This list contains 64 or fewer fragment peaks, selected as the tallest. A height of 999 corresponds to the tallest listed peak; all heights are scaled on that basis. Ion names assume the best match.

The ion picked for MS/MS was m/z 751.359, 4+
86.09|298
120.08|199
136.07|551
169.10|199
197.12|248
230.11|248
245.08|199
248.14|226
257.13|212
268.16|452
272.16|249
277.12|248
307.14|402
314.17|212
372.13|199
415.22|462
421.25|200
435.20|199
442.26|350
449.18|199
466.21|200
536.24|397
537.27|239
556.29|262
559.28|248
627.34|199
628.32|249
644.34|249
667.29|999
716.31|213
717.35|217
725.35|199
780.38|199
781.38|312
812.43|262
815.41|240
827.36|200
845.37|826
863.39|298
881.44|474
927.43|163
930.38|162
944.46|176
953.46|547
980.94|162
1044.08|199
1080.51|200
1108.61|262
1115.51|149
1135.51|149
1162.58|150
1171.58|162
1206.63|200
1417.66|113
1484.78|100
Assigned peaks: 435.20 y3 +QC(cam)K, 536.24 y4 +T, 667.29 y5 +M, 780.38 y6 +L, 881.44 y7 +T, 1115.51 y9 +YA, 644.34 b6, 815.41 b8 +NG, 944.46 b9 +E, 927.43 b9-NH3, 442.26 int(NTLL), 86.09 L/I immonium, 120.08 F immonium
Sequence: MNTLLANGEVPGLFEGDEYATLMTQC(cam)K
ID confidence: highly likely
PTMs: carbamidomethylation on C26; Molecular formula: C129H204N32O44S3; Calculated mass: 3001.3871 Da; Backbone bonds with an ion: 9 of 26; Protein match: Cytoplasmic dynein 1 heavy chain 1 (DYNC1H1, Q14204); Location: 3008-3034; Observed mass: 3001.407 Da

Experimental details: Species of origin: Homo sapiens. The digest was prepared with trypsin. Instrument used: TripleTOF 5600.